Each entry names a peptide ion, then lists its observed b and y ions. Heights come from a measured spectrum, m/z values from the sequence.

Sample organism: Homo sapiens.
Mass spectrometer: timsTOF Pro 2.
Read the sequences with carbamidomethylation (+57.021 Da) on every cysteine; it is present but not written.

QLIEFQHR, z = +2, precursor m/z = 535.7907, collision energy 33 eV
312.1779;20 <y2>
355.2340;16 <b3>
440.2365;16 <y3>
587.3049;48 <y4>
716.3475;66 <y5>
829.4315;100 <y6>
896.4625;22 <b7>
942.5156;19 <y7>

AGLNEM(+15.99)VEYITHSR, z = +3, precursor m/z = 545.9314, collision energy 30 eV
242.1499;22 <b3>
262.1510;37 <y2>
388.7061;52 <y6 2+>
399.2099;29 <y3>
485.2354;27 <b5>
500.2576;44 <y4>
502.7616;51 <y8 2+>
576.2793;98 <y9 2+>
613.3416;47 <y5>
632.2708;35 <b6>
640.8006;51 <y10 2+>
697.8221;100 <y11 2+>
731.3376;46 <b13 2+>
731.3392;35 <b7>
754.3641;41 <y12 2+>
776.4050;44 <y6>
782.8749;33 <y13 2+>
860.3818;5 <b8>
905.4476;39 <y7>
1004.5160;6 <y8>
1151.5514;28 <y9>
1280.5940;12 <y10>

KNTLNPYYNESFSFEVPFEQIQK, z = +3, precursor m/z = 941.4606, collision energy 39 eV
457.2769;51 <b4>
494.7767;51 <y8 2+>
516.3140;37 <y4>
571.3198;62 <b5>
632.8323;88 <y10 2+>
645.3566;60 <y5>
668.3726;58 <b6>
676.3483;43 <y11 2+>
792.4250;44 <y6>
831.4359;46 <b7>
853.3965;58 <b14 2+>
889.4778;100 <y7>
917.9178;43 <b15 2+>
967.4520;85 <b16 2+>
988.5462;81 <y8>
994.4993;57 <b8>
1015.9783;71 <b17 2+>
1108.5422;16 <b9>
1117.5887;7 <y9>
1126.5310;64 <y18 2+>
1154.0338;26 <b19 2+>
1237.5848;51 <b10>
1264.6572;43 <y10>
1324.6168;7 <b11>
1338.6345;74 <b22 2+>
1471.6852;22 <b12>

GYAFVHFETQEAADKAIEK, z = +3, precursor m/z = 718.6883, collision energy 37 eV
292.1292;54 <b3>
389.2395;53 <y3>
423.2400;38 <y8 2+>
439.1976;48 <b4>
460.2766;67 <y4>
487.7613;53 <y9 2+>
526.7454;60 <b9 2+>
538.2660;44 <b5>
551.7906;62 <y10 2+>
588.3715;43 <y5>
602.3144;50 <y11 2+>
666.8357;51 <y12 2+>
675.3250;82 <b6>
703.3985;58 <y6>
740.3699;35 <y13 2+>
774.4356;48 <y7>
808.8994;74 <y14 2+>
822.3933;13 <b7>
845.4727;26 <y8>
858.4336;55 <y15 2+>
883.4127;40 <b16 2+>
931.9678;69 <y16 2+>
939.9547;35 <b17 2+>
951.4359;13 <b8>
967.4863;100 <y17 2+>
974.5153;45 <y9>
1004.4760;30 <b18 2+>
1052.4836;71 <b9>
1102.5739;43 <y10>
1180.5422;48 <b10>
1203.6216;28 <y11>
1309.5848;45 <b11>
1332.6642;27 <y12>
1380.6219;7 <b12>
1479.7325;55 <y13>

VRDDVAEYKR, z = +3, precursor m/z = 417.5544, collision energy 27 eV
303.2139;28 <y2>
333.6821;38 <y5 2+>
371.2037;40 <b3>
466.2773;48 <y3>
486.2307;61 <b4>
498.2433;47 <y8 2+>
585.2991;66 <b5>
595.3198;100 <y4>
656.3362;36 <b6>
666.3569;52 <y5>
785.3788;29 <b7>
948.4421;24 <b8>

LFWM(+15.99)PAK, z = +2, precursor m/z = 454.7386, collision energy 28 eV
315.2027;58 <y3>
462.2381;64 <y4>
594.2745;11 <b4>
648.3174;100 <y5>
795.3858;35 <y6>

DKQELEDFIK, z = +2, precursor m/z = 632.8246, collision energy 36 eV
372.1878;44 <b3>
501.2303;45 <b4>
522.2922;63 <y4>
614.3144;57 <b5>
651.3348;21 <y5>
764.4189;70 <y6>
858.3840;42 <b7>
893.4615;70 <y7>
1005.4524;33 <b8>
1021.5201;100 <y8>
1118.5364;45 <b9>

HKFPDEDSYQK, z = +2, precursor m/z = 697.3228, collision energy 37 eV
413.2296;46 <b3>
438.2347;48 <y3>
525.2667;40 <y4>
640.2937;25 <y5>
956.4108;100 <b8>
981.4160;32 <y8>
1119.4741;58 <b9>
1128.4844;29 <y9>
1247.5327;15 <b10>
1256.5793;31 <y10>

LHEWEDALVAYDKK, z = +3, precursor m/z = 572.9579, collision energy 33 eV
251.1503;48 <b2>
275.2078;59 <y2>
362.2054;45 <y6 2+>
380.1928;49 <b3>
390.2347;48 <y3>
405.6745;45 <b6 2+>
418.7475;60 <y7 2+>
441.1931;39 <b7 2+>
547.2693;34 <b9 2+>
553.2980;36 <y4>
566.2722;62 <b4>
624.3351;57 <y5>
695.3148;33 <b5>
721.8329;63 <b12 2+>
723.4036;92 <y6>
733.8618;45 <y12 2+>
810.3417;62 <b6>
836.4876;41 <y7>
881.3788;100 <b7>
907.5247;30 <y8>
994.4629;34 <b8>
1022.5517;36 <y9>
1093.5312;22 <b9>
1603.7751;6 <y13>

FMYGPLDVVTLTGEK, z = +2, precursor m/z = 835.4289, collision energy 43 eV
279.1162;100 <b2>
333.1768;28 <y3>
434.2245;20 <y4>
442.1795;26 <b3>
499.2010;23 <b4>
547.3086;33 <y5>
648.3563;39 <y6>
709.3378;13 <b6>
747.4247;59 <y7>
824.3647;21 <b7>
846.4931;40 <y8>
923.4332;24 <b8>
961.5201;56 <y9>
1074.6041;25 <y10>
1123.5492;42 <b10>
1171.6569;19 <y11>
1228.6783;31 <y12>
1236.6333;5 <b11>
1391.7417;33 <y13>